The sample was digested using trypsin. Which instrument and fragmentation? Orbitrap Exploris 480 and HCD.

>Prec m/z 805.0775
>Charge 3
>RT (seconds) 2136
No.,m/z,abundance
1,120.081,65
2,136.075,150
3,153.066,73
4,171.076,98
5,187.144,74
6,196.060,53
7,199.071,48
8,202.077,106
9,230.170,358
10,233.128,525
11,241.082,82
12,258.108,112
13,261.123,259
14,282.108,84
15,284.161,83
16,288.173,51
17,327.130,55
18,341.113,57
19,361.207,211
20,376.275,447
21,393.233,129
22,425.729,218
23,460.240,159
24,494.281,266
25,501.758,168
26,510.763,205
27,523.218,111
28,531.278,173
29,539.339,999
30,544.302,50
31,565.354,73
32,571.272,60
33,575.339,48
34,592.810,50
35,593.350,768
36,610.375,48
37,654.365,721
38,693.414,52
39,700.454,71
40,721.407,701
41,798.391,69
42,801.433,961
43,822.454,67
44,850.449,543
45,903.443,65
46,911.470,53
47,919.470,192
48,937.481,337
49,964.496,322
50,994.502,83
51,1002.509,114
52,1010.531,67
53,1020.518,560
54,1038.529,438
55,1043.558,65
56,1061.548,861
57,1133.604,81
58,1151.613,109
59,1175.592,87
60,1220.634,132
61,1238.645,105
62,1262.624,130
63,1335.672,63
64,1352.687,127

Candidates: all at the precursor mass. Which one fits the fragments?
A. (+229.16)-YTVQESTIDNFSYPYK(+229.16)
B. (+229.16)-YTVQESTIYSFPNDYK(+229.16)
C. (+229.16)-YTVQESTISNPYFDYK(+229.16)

C

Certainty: high
Fragment ions:
376.28	y1+ +K(+229.16)
539.34	y2+ +Y
654.37	y3+ +D
801.43	y4+ +F
964.50	y5+ +Y
1061.55	y6+ +P
531.28	y6++
1175.59	y7+ +N
1262.62	y8+ +S
393.23	b1+ +(+229.16)-Y
494.28	b2+ +T
593.35	b3+ +V
721.41	b4+ +Q
850.45	b5+ +E
937.48	b6+ +S
1038.53	b7+ +T
1151.61	b8+ +I
1238.65	b9+ +S
1352.69	b10+ +N
575.34	b3-H2O+
919.47	b6-H2O+
1020.52	b7-H2O+
1133.60	b8-H2O+
1220.63	b9-H2O+
1335.67	b10-NH3+
565.35	a3+
693.41	a4+
822.45	a5+
1010.53	a7+
233.13	int. PY-CO
258.11	int. QE
261.12	int. PY
523.22	int. PYFD
120.08	imm(F)
136.08	imm(Y)
230.17	intact tag